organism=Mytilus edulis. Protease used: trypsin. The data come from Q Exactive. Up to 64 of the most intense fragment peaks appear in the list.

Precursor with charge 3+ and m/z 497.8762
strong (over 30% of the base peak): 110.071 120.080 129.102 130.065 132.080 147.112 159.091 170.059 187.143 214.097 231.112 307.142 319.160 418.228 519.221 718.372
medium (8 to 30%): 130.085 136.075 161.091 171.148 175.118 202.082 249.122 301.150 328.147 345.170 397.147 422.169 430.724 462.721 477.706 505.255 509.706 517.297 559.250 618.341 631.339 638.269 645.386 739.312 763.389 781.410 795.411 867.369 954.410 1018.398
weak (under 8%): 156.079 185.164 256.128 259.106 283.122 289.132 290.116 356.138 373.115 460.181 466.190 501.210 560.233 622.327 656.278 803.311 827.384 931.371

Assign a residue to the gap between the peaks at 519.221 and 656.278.
Gap: 137.057 | Match: histidine (H) | Residue mass: 137.059

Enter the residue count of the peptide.
It contains 12 residues.

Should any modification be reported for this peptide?
Yes. To be listed: oxidation on M7 and carbamidomethylation on C11.

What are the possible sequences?
#1 WWTSGAM(+15.99)HPDC(+57.02)K | 99%

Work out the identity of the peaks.
ion	m/z
imm(W)	159.09
y4	519.22
y2	307.14
y1-H2O	129.10
y1	147.11
imm(H)	110.07
y1-NH3	130.09
y3	422.17
y9-CH4SO++	477.71
a2	345.17
y5-H2O	638.27
y9-CH4SO	954.41
y8-CH4SO	867.37
y9	1018.40
y6-CH4SO	739.31
y9++	509.71
y10++	560.23
y2-NH3	290.12
y4-H2O	501.21
y2-H2O	289.13
y8	931.37
y5	656.28
y6	803.31
y8++	466.19
internal AM(+15.99)H	356.14
internal PDC(+57.02)	373.12